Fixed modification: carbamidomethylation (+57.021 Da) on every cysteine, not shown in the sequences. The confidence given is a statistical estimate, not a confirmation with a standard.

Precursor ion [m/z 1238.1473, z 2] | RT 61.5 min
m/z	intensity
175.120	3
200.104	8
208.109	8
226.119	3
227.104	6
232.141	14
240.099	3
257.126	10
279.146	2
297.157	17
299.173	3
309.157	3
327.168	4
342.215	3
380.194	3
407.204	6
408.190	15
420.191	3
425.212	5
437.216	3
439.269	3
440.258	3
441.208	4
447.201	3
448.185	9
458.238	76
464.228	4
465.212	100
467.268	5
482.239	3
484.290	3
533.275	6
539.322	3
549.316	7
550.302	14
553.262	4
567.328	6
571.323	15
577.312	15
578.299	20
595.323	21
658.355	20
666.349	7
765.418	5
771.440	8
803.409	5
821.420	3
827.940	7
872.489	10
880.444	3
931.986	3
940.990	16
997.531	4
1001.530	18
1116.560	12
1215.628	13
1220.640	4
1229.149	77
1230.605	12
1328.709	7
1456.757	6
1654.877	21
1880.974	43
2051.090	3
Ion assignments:
175.120  y1
200.104  AQ internal
208.109  b2-H2O
226.119  b2
227.104  PE internal
232.141  y2
257.126  AQG internal
279.146  b3-H2O
297.157  b3
299.173  QGL internal
309.157  PTQ-H2O internal
327.168  PTQ internal
407.204  b4-H2O
408.190  b4-NH3
425.212  b4
441.208  y4-NH3
458.238  y4
464.228  b5-H2O
465.212  b5-NH3
482.239  b5
539.322  PTQIV internal
553.262  PEPTQ internal
567.328  a6
571.323  y5
577.312  b6-H2O
578.299  b6-NH3
595.323  b6
658.355  y6
666.349  PEPTQI internal
771.440  y7
803.409  b8-H2O
821.420  b8
827.940  y15^2
872.489  y8
931.986  y17-H2O^2
940.990  y17^2
997.531  y18^2
1001.530  y9
1116.560  y10
1215.628  y11
1229.149  parent-H2O^2
1328.709  y12
1654.877  y15
1880.974  y17
2051.090  y19
Best candidate: QPAQGLPEPTQIVDETLSLPEGR (prob. 99%)
Modified residues: none; Chemical formula: C107H175N29O38; Theoretical neutral mass: 2474.2653 Da; Precursor mass error: +6.0 ppm; Intensity explained: 87%; Bonds covered: 17 of 22; Order not fixed by the main ion series: Q1-P2, P7-E8, P9-Q11, P20-E21

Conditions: The sample originates from Homo sapiens. Fragment ions were generated by HCD.